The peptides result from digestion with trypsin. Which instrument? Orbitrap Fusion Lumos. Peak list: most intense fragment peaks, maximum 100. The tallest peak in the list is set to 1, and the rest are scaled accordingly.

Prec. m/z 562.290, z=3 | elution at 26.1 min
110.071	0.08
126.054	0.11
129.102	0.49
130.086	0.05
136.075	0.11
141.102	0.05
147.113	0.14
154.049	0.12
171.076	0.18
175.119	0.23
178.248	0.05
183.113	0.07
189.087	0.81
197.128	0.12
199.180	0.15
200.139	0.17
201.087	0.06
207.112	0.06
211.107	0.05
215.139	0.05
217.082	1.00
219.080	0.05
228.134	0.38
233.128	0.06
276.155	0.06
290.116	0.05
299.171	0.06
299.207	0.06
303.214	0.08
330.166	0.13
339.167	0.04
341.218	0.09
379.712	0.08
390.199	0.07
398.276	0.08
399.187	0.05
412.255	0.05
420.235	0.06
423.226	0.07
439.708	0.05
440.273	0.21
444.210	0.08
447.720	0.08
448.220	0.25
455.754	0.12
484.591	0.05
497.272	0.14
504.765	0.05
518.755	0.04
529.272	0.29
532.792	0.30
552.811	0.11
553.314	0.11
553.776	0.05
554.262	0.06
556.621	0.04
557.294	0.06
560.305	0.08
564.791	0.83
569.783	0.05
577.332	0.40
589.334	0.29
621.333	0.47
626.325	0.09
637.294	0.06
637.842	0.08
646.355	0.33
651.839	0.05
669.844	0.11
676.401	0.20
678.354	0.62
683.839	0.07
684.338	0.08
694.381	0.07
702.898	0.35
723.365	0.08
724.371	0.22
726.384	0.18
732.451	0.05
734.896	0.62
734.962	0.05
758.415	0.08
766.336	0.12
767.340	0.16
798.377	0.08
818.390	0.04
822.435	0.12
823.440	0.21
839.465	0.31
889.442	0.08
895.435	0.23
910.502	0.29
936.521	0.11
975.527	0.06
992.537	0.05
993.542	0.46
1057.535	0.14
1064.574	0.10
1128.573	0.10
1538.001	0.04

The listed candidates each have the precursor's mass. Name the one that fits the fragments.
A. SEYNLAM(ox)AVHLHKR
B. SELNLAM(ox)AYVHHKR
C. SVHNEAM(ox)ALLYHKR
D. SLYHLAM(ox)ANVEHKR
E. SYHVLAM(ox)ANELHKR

B, sequence SELNLAM(ox)AYVHHKR. Matched fragment ions of the b and y series: 5 for A, 20 for B, 3 for C, 3 for D and 4 for E.

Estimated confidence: very high, 99%
Assigned peaks: 175.119: y1 +R, 303.214: y2 +K, 440.273: y3 +H, 577.332: y4 +H, 676.401: y5 +V, 839.465: y6 +Y, 420.235: y6++, 910.502: y7 +A, 455.754: y7++, 1057.535: y8 +M(ox), 529.272: y8++, 1128.573: y9 +A, 564.791: y9++, 621.333: y10++ +L, 678.354: y11++ +N, 734.896: y12++ +L, 217.082: b2 +SE, 330.166: b3 +L, 444.210: b4 +N, 557.294: b5 +L, 560.305: y4-NH3, 822.435: y6-NH3, 993.542: y8-CH4SO, 497.272: y8-CH4SO++, 1064.574: y9-CH4SO, 532.792: y9-CH4SO++, 589.334: y10-CH4SO++, 646.355: y11-CH4SO++, 669.844: y11-NH3++, 702.898: y12-CH4SO++, 726.384: y12-NH3++, 189.087: a2, 556.621: parent-NH3+++, 200.139: int LN-CO, 219.080: int AM(ox), 228.134: int LN, 290.116: int AM(ox)A, 299.171: int NLA, 341.218: int LNL, 412.255: int LNLA, 110.071: imm(H), 136.075: imm(Y)
Probable co-eluting peptide: KGIVYGINEK, charge 2, m/z 560.82; its peaks: 147.113: y1, 276.155: y2, 299.207: b3, 390.199: y3, 398.276: b4, 723.365: y6, 992.537: y9